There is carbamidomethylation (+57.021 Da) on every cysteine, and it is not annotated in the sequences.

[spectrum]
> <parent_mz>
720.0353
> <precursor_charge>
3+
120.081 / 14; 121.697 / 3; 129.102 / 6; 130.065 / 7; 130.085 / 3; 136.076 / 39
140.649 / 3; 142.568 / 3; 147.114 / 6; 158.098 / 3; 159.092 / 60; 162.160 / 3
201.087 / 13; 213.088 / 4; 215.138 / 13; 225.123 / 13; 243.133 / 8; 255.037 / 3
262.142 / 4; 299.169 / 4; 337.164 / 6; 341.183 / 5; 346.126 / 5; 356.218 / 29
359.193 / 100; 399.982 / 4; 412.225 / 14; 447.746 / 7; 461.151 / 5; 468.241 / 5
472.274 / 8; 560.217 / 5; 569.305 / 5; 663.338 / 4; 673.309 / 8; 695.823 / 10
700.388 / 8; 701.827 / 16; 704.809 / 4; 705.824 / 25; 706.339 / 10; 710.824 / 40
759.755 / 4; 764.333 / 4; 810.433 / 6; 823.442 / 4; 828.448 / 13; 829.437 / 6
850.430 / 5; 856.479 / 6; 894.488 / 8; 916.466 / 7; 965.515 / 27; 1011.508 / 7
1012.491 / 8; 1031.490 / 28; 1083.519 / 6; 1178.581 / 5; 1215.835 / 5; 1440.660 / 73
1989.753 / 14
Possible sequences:
#1 EIKDTIQWLDSEEVIPDK | 0.99
Mods: none | Elemental formula: C96H152N22O34 | Monoisotopic mass: 2157.0841 Da | Mass error: -0.0 ppm | Share of listed intensity explained: 40% | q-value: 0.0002 | From protein: protein-histidine N-methyltransferase (LOC113498461, A0A7E5W150) | Location: 18-35 | Protein's organism: Trichoplusia ni | Neutral mass: 2157.084 Da
Fragment ions: 129.10 y1-H2O, 130.09 y1-NH3, 147.11 y1, 159.09 Imm-W, 215.14 a2, 225.12 b2-H2O, 243.13 b2, 262.14 y2, 341.18 y3-H2O, 346.13 internal-SEE, 359.19 y3, 461.15 internal-DSEE, 468.24 b4-H2O, 472.27 y4, 700.39 b6, 810.43 b7-H2O, 828.45 b7, 829.44 y7, 916.47 y8, 1031.49 y9

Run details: Organisms in this study: Spodoptera frugiperda and Trichoplusia ni. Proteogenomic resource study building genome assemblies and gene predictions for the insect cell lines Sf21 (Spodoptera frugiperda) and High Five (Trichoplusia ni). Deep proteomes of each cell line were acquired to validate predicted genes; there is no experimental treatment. Conditions of this sample: strain: High Five; material: cells; extract: tryptic peptides, high pH reversed-phase prefractionated; method: MaxQuant Andromeda peak list, HCD FTMS. Protein digestion was performed with trypsin. Fragment peaks have been charge-reduced to 1+ wherever their charge could be determined.